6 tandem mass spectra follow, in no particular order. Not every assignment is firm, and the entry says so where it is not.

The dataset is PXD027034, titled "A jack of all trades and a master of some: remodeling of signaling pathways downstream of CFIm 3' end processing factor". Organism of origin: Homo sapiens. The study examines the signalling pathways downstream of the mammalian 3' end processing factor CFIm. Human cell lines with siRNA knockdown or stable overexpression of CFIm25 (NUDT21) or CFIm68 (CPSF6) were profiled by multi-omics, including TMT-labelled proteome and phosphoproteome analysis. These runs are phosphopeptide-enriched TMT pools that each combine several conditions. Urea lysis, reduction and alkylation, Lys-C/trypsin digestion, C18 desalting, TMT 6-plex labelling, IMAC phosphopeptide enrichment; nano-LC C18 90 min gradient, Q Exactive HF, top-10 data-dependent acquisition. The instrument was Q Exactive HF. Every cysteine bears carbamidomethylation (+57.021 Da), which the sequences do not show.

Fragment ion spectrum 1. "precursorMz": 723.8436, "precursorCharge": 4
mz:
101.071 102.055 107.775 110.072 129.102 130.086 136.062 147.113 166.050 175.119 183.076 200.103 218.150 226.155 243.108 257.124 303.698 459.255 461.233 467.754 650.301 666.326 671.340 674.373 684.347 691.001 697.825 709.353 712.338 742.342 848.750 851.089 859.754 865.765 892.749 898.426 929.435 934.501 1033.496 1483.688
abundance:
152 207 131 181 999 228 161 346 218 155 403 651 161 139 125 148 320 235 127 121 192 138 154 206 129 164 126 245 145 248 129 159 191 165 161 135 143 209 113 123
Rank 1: unassigned

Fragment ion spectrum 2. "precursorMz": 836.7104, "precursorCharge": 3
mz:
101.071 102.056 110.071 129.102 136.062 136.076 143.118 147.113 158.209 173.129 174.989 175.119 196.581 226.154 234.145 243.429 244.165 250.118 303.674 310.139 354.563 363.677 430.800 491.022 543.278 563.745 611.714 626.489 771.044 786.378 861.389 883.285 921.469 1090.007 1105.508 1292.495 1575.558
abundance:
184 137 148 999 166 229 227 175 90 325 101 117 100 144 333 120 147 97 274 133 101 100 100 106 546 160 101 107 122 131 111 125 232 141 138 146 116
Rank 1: no reliable match

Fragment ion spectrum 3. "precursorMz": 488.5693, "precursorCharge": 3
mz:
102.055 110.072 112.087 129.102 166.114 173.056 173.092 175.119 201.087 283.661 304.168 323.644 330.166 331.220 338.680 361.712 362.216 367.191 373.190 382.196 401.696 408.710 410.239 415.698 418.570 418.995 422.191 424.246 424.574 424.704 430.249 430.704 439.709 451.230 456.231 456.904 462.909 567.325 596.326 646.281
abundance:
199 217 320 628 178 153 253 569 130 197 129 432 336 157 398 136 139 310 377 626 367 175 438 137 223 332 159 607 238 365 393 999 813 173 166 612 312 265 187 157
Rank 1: unknown

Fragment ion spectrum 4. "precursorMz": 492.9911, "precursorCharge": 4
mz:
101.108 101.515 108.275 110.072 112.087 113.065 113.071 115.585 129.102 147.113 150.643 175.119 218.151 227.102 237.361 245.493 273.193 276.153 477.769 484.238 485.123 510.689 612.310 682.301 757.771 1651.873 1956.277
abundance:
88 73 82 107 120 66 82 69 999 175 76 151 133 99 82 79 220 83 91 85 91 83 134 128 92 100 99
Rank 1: not identified

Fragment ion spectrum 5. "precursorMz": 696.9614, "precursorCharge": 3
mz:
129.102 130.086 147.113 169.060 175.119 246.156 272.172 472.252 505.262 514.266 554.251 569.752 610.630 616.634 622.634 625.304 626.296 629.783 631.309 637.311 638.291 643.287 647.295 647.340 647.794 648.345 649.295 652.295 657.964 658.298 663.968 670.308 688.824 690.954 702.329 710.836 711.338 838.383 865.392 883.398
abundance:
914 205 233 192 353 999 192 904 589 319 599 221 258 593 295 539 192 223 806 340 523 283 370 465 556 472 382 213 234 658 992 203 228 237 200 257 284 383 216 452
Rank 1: no confident match

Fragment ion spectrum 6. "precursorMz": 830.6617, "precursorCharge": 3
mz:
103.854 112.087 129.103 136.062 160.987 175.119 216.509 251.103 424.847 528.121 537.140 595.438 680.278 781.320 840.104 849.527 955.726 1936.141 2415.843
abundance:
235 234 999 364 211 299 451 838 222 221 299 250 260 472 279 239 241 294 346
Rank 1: not identified